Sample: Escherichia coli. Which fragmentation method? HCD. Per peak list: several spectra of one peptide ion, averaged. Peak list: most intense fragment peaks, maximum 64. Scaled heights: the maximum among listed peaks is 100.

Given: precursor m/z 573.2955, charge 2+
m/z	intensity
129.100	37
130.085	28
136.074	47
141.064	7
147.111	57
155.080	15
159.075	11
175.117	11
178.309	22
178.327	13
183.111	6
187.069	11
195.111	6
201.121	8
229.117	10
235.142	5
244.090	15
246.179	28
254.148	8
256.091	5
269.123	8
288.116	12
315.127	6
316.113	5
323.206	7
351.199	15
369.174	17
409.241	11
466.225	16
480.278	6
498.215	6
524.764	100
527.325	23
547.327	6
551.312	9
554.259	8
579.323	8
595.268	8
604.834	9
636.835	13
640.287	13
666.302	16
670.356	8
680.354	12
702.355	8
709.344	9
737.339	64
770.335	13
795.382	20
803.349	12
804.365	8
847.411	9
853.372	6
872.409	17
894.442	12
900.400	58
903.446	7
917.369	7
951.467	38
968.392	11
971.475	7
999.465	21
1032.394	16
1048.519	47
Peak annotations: 147.111 is y1 +K, 246.179 is y2 +V, 409.241 is y3 +Y, 480.278 is y4 +A, 551.312 is y5 +A, 680.354 is y6 +E, 795.382 is y7 +D, 894.442 is y8 +V, 951.467 is y9 +G, 1048.519 is y10 +P, 524.764 is y10²⁺, 195.111 is b2 +PP, 351.199 is b4 +GV, 466.225 is b5 +D, 595.268 is b6 +E, 666.302 is b7 +A, 737.339 is b8 +A, 900.400 is b9 +Y, 999.465 is b10 +V, 129.100 is y1-H2O, 130.085 is y1-NH3, 323.206 is a4, 709.344 is a8, 872.409 is a9, 971.475 is a10, 155.080 is int. PG, 254.148 is int. PGV, 316.113 is int. DEA, 369.174 is int. PGVD, 498.215 is int. PGVDE, 136.074 is immonium Y
Proposed peptide: PPGVDEAAYVK (confidence 0.99)
Molecular formula: C52H80N12O17
Matched intensity: 69%
Species: Escherichia coli
Residues the ladder does not order: none